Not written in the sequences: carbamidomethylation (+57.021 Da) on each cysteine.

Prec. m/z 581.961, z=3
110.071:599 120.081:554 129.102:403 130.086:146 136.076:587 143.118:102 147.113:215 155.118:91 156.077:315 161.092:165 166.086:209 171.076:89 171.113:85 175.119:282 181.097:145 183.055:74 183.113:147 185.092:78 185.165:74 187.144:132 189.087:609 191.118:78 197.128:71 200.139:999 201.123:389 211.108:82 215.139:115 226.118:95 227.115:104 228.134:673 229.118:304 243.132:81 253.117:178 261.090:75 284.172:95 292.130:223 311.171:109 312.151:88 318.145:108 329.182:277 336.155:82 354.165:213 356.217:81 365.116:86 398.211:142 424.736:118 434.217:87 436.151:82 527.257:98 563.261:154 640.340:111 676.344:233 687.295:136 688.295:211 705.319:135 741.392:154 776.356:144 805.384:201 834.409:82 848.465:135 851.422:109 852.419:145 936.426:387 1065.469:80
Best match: ANKFDEAVQTLENHK
Est. probability: 98%
Chemical formula: C75H118N22O26 | Monoisotopic mass: 1742.8588 Da | Cleavages seen: 8 of 14 | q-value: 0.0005
Annotation:
mz,ion
110.071,imm(H)
120.081,imm(F)
129.102,y1-H2O
130.086,y1-NH3
147.113,y1
284.172,y2
311.171,internal VQT-H2O
329.182,internal VQT
398.211,y3
527.257,y4
640.340,y5
688.295,b6-NH3
705.319,b6
741.392,y6
776.356,b7
852.419,y7-NH3

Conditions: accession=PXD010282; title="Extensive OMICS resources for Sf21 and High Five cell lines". Species in the dataset: Spodoptera frugiperda and Trichoplusia ni. The sample: strain: Sf21; material: cells; extract: tryptic peptides, high pH reversed-phase prefractionated; method: MaxQuant Andromeda peak list, HCD FTMS. enzyme=trypsin. Note that fragments of known charge are reported as if singly charged.